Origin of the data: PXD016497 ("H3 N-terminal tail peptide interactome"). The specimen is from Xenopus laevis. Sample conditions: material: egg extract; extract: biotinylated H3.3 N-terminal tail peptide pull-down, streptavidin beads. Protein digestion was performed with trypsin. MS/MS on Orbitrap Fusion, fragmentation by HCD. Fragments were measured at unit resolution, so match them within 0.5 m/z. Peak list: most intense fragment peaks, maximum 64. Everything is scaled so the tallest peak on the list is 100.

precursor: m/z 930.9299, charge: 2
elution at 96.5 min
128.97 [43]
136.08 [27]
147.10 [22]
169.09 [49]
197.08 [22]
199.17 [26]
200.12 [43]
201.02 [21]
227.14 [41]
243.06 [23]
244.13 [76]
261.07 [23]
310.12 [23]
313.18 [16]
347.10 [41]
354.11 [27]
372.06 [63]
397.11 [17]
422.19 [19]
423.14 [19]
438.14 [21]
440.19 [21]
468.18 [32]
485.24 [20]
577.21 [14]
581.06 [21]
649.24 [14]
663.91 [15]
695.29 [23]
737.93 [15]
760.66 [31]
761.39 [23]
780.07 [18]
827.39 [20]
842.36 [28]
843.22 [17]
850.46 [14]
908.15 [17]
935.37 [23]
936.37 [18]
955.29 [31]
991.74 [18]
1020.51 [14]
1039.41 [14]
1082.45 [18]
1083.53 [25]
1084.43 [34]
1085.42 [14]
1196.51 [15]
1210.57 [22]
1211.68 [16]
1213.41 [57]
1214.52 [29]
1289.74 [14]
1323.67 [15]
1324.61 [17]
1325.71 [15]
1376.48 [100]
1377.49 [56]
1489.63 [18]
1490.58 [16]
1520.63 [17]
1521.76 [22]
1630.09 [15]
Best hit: GDAQIYEELFNYACPK
Confidence: high, 99%
Share of listed intensity explained: 49%
Bonds covered: 11 of 15
Neutral mass: 1859.845 Da
Order not fixed by the main ion series: G1-Q4, Y12-A13
Matched peaks:
m/z 147.10: y1
m/z 244.13: y2
m/z 347.10: y3
m/z 581.06: y5
m/z 695.29: y6
m/z 842.36: y7
m/z 955.29: y8
m/z 1084.43: y9
m/z 1213.41: y10
m/z 1376.48: y11
m/z 1489.63: y12
m/z 372.06: b4
m/z 485.24: b5
m/z 128.97: y1-H2O
m/z 1196.51: y10-NH3
m/z 354.11: b4-H2O
m/z 468.18: b5-NH3
m/z 136.08: immonium Y
m/z 843.22: y7 M+1
m/z 1085.42: y9 M+1
m/z 1214.52: y10 M+1
m/z 1377.49: y11 M+1
m/z 1490.58: y12 M+1